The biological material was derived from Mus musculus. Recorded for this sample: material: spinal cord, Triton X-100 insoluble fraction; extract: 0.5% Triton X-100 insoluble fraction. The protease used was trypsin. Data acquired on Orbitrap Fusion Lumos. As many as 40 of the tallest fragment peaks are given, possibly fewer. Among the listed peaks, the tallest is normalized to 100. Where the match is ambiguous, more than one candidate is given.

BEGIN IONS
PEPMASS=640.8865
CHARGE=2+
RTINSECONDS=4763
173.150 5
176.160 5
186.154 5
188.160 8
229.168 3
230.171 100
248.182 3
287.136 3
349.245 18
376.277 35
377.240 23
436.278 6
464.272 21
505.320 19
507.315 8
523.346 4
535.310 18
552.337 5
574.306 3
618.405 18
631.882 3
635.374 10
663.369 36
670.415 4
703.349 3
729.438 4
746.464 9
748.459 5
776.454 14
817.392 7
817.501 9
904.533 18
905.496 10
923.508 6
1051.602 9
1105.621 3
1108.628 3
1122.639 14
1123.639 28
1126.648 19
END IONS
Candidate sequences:
#1 (+229.16)-FSAQLEK(+229.16) (0.99)
Modified residues: a TMT 6/10/11-plex tag on the N-terminus and a TMT 6/10/11-plex tag on K7; Formula: C53[13C]8H99N11[15N]2O16; Error: +3.3 ppm; Intensity explained: 74%; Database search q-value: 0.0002; From protein: Glycogen phosphorylase, brain form (Pygb, Q8CI94); Residues: 546-552; Species: Mus musculus; Observed mass: 1279.758 Da
Annotated peaks: 230.171: cleaved tag, 287.136: internal-SAQ, 349.245: a1, 376.277: y1, 377.240: b1, 436.278: a2, 464.272: b2, 505.320: y2, 507.315: a3, 535.310: b3, 618.405: y3, 631.882: p-H2O++, 635.374: a4, 663.369: b4, 729.438: y4-NH3, 746.464: y4, 748.459: a5, 776.454: b5, 817.501: y5, 904.533: y6, 905.496: b6